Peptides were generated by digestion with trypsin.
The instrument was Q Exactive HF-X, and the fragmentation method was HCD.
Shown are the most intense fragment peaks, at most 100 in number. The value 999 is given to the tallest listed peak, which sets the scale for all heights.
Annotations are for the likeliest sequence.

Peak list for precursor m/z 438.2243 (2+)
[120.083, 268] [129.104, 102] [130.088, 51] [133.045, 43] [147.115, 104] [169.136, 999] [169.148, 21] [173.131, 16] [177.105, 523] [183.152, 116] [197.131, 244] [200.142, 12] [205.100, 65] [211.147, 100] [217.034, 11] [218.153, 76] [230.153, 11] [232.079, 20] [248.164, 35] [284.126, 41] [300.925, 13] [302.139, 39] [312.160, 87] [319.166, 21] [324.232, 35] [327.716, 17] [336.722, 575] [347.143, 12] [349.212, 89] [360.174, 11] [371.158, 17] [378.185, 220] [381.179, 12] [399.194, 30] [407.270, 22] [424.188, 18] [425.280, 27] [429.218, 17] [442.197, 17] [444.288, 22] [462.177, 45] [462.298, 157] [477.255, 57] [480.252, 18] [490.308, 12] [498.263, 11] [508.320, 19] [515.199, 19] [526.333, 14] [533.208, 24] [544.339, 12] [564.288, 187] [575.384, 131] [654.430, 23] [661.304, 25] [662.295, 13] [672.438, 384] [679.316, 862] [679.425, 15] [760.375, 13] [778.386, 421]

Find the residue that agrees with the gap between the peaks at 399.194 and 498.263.
Observed difference: 99.069. Matching residue: valine (V). Residue mass: 99.068.

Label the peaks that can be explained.
- y1, 147.115
- y2, 218.153
- y3, 378.185
- y4, 477.255
- y5, 564.288
- y6, 679.316
- y7, 778.386
- b2, 197.131
- b3, 312.160
- b4, 399.194
- b5, 498.263
- y1-H2O, 129.104
- y1-NH3, 130.088
- y2-H2O, 200.142
- y3-H2O, 360.174
- y6-H2O, 661.304
- y6-NH3, 662.295
- y7-H2O, 760.375
- b4-H2O, 381.179
- b5-H2O, 480.252
- a2, 169.136
- precursor-H2O^2, 429.218
- int. C[Carbamidomethyl]A, 232.079
- int. VDS-H2O, 284.126
- int. VDS, 302.139
- int. SVC[Carbamidomethyl], 347.143
- Imm-C(cam), 133.045

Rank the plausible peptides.
PVDSVC[Carbamidomethyl]AK 0.99

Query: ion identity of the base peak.
m/z 169.136, ion a2, the first 2 residues (PV), charge 1+, minus CO.